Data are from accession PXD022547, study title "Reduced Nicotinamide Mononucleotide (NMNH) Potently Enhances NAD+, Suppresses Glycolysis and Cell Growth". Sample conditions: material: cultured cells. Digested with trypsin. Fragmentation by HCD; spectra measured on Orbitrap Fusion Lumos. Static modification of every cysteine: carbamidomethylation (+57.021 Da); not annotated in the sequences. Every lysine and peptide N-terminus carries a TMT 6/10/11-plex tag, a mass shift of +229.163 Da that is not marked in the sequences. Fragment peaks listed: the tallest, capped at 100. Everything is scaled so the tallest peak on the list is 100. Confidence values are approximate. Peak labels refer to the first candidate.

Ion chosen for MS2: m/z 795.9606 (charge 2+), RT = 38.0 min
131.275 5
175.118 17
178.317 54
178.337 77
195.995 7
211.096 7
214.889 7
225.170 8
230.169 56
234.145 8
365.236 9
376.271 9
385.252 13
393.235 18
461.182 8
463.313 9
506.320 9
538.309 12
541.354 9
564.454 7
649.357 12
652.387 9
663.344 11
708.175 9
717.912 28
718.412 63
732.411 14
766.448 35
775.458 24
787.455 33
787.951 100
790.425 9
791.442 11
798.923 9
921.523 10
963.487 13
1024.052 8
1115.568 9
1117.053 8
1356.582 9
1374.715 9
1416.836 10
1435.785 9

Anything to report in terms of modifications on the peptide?
None.

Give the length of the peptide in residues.
It contains 11 residues.

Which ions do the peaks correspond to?
y1 +R 175.118 | y3 +PI 385.252 | y4 +R 541.354 | b1 +Y 393.235 | b2 +I 506.320 | b6 921.523 | y5-H2O 652.387 | y6-NH3 766.448 | b5-H2O 790.425 | a1 365.236 | p-NH3^2+ 787.455 | intact tag 230.169

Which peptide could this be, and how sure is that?
* YISSQIERPIR (very strong)

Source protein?
U5 small nuclear ribonucleoprotein 200 kDa helicase (SNRNP200, O75643), residues 1476 to 1486.